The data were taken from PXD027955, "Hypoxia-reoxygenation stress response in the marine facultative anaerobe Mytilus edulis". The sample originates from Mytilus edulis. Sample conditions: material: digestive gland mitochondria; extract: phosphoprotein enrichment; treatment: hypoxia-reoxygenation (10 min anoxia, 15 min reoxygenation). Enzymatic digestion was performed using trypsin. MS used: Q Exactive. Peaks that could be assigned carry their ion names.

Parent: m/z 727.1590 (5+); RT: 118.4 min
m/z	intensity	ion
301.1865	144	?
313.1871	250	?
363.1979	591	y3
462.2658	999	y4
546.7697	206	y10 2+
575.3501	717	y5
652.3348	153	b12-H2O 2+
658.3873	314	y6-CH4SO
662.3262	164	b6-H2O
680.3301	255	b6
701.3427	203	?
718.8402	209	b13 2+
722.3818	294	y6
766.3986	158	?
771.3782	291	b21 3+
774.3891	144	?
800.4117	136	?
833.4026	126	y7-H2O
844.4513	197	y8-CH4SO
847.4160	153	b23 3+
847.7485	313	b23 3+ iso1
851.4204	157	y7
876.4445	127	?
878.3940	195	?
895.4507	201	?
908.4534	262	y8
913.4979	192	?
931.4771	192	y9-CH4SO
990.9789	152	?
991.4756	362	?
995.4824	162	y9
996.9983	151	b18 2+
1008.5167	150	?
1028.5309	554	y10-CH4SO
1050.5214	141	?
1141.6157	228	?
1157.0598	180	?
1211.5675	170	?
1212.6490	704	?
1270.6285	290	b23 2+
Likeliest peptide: VDTINHPKPDFGDISKLDFGDIDPSGEM(+15.99)IVSTR - good
Modifications: oxidation on M28
Chemical formula: C158H247N41O55S
Mass error: +2.0 ppm
Intensity explained: 64%
Bonds covered: 12 of 32
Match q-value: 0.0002
Protein: E2.7.3.3 (MEDL_17600, A0A8S3R8F7)
Position in protein: 89-121
Species: Mytilus edulis